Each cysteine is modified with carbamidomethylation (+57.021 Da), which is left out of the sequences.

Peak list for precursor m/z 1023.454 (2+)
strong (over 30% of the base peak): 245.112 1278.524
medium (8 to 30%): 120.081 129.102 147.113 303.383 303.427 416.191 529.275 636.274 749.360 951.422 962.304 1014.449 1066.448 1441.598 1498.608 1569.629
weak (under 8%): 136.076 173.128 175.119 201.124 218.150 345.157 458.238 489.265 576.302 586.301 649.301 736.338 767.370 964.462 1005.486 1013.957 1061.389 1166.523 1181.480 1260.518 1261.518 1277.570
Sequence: SLLDCYQDSSSSEDLQAK
Reliability: probable, 90%
Could also be: none
Calculated mass: 2044.8895 Da | Matched intensity: 14% | Backbone bonds with an ion: 5 of 17 | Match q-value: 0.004 | Protein's organism: Stylophora pistillata | Neutral mass: 2044.893 Da | Order taken from the database: S1-L2, L3-Q7, D8-S9, S10-Q16
Fragment matches: 129.102: y1-H2O, 136.076: immonium Y, 147.113: y1, 173.128: a2, 201.124: b2, 218.150: y2, 964.462: y9, 1014.449: precursor-H2O++, 1166.523: y11
Further peaks fit a co-eluting peptide: IGFGTAGYPDDTNSCGDVAK, 2+, precursor 1022.95. Ions: 489.265: y5, 649.301: y6, 767.370: b8, 951.422: y9, 1066.448: y10, 1181.480: y11, 1278.524: y12, 1441.598: y13, 1498.608: y14

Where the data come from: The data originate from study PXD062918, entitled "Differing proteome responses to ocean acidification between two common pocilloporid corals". Taxon: Stylophora pistillata. The sample: material: whole body tissue; treatment: seawater pCO2 ~480 ppm (control); time: 62 days; medium: seawater at 28 C; method: Q Exactive HF, label-free. Proteins were cut into peptides with trypsin. How were the ions fragmented? By HCD.